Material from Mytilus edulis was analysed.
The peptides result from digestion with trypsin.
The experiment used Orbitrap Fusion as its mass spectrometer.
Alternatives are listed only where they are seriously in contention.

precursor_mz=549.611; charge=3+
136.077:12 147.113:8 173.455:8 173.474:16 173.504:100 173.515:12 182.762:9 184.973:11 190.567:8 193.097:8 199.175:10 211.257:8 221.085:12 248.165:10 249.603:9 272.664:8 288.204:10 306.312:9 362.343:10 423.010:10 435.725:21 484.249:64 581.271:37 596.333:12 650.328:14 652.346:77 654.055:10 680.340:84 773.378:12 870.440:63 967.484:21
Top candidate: SRYSSVPPGYFASTK (90%)
Formula: C75H111N19O23
Monoisotopic mass: 1645.8100 Da
Backbone bonds with an ion: 6 of 14
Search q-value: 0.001
Order not fixed by the main ion series: S1-S5, G9-S13
Fragment annotation: 136.077 -> imm. Y, 147.113 -> y1, 248.165 -> y2, 435.725 -> y8^2, 484.249 -> y9^2, 581.271 -> b5, 652.346 -> a6, 680.340 -> b6, 773.378 -> y7, 870.440 -> y8, 967.484 -> y9